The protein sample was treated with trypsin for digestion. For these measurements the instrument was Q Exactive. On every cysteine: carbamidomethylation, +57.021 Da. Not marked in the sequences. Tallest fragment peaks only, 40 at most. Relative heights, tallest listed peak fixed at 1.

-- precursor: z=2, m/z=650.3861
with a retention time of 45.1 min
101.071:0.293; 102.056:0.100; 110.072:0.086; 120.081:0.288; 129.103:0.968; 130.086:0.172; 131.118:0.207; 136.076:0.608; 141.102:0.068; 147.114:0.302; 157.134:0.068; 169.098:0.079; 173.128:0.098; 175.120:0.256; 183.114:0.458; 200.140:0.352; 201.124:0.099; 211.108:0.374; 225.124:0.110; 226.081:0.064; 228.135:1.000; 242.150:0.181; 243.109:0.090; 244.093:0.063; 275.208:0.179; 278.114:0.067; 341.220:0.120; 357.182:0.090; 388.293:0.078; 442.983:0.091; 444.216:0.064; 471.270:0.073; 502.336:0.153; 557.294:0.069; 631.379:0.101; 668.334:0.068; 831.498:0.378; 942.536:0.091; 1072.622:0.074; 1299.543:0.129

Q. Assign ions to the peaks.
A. 147.114 is y1 +K | 275.208 is y2 +K | 388.293 is y3 +L | 502.336 is y4 +N | 631.379 is y5 +E | 831.498 is y7 +SL | 228.135 is b2 +LN | 341.220 is b3 +L | 129.103 is y1-H2O | 130.086 is y1-NH3 | 942.536 is y8-NH3 | 471.270 is y8-H2O(2+) | 211.108 is b2-NH3 | 200.140 is a2 | 173.128 is int. SL-CO | 183.114 is int. SL-H2O | 201.124 is int. SL | 226.081 is int. EN-H2O | 242.150 is int. LQ | 244.093 is int. EN | 101.071 is immonium Q | 102.056 is immonium E

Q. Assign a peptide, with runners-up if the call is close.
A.
* LNLQSLENLKK (99%)